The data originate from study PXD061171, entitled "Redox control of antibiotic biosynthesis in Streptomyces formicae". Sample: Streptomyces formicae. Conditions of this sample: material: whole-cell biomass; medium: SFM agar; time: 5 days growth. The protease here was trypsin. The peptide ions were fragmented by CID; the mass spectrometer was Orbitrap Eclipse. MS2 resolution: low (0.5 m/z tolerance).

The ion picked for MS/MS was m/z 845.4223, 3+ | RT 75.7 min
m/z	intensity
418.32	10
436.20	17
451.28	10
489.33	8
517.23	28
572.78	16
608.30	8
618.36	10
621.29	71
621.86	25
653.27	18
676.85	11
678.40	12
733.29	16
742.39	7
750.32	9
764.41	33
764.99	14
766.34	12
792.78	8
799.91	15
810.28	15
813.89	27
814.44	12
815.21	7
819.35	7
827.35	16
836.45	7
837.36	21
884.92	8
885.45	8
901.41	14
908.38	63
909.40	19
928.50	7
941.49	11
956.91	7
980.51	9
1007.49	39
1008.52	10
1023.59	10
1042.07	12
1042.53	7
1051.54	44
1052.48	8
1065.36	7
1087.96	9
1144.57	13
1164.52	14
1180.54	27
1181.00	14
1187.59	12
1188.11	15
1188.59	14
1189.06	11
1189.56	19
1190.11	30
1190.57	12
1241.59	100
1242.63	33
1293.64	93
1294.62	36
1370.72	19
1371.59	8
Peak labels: 653.27: y5 | 766.34: y6 | 837.36: y7 | 908.38: y8 | 1007.49: y9 | 1144.57: y10 | 572.78: y10^2 | 1241.59: y11 | 621.29: y11^2 | 1370.72: y12 | 742.39: y13^2 | 901.41: y16^2 | 418.32: b1 | 489.33: b2 | 618.36: b3 | 980.51: b6 | 1051.54: b7 | 1164.52: b8 | 1293.64: b9 | 764.41: b11^2 | 813.89: b12^2 | 884.92: b14^2 | 941.49: b15^2 | 1180.54: b19^2 | 819.35: y7-18 | 733.29: b4 or y13-18^2 | 909.40: y8 isotope | 1008.52: y9 isotope | 1052.48: b7 isotope | 1242.63: y11 isotope | 1294.62: b9 isotope | 1371.59: y12 isotope
Interpretation: (+304.21)-LAEDC(+57.02)SALEPHVAALYEADR (99%)
Modifications: a TMTpro tag on the N-terminus and carbamidomethylation on C5 | Calculated mass: 2533.2443 Da | Precursor error: +0.3 ppm | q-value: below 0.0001 | Protein: Transcriptional regulator, GntR family (KY5_2167, A0A291Q6R4) | Order not shown by the fragments: C5-S6, Y16-D19